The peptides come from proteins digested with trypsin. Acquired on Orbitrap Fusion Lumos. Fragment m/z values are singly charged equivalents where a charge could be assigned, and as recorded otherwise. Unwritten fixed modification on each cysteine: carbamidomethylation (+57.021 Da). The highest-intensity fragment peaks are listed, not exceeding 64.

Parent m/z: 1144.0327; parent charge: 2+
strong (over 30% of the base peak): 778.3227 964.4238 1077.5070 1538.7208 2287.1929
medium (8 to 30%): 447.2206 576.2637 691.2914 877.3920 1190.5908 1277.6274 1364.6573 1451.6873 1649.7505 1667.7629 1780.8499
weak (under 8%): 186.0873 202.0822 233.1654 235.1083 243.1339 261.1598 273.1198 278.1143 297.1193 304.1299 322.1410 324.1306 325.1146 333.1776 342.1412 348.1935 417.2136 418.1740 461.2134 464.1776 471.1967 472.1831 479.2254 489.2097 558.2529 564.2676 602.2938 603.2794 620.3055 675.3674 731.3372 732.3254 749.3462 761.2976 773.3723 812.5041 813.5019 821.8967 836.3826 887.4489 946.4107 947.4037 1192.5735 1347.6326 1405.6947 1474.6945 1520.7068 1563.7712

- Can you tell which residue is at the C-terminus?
  The residue is lysine (K).

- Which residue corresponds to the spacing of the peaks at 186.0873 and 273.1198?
  That is a gap of 87.0325, so it matches serine (S) (residue mass 87.0320).

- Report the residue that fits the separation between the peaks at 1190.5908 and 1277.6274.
  Gap: 87.0366 | Match: serine (S) | Residue mass: 87.0320

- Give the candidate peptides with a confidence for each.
  ANSSFLESSSSLISVSDENGEK
Confidence in the match: high, 99%

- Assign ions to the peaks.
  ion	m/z
b2	186.0873
internal NS	202.0822
internal FL-CO	233.1654
internal SF	235.1083
internal LE	243.1339
internal FL	261.1598
b3	273.1198
internal SSF-H2O	304.1299
internal SSF	322.1410
y3	333.1776
b4-H2O	342.1412
internal SFL	348.1935
y4	447.2206
b5-H2O	489.2097
y5-H2O	558.2529
y5	576.2637
b6-H2O	602.2938
b6-NH3	603.2794
b6	620.3055
y6	691.2914
b7-H2O	731.3372
b7-NH3	732.3254
b7	749.3462
y7-NH3	761.2976
y7	778.3227
b8	836.3826
y8	877.3920
y9-H2O	946.4107
y9-NH3	947.4037
y9	964.4238
y10	1077.5070
y11	1190.5908
y12	1277.6274
y13-NH3	1347.6326
y13	1364.6573
y14	1451.6873
y15-H2O	1520.7068
y15	1538.7208
y16-H2O	1649.7505
y16	1667.7629
y17	1780.8499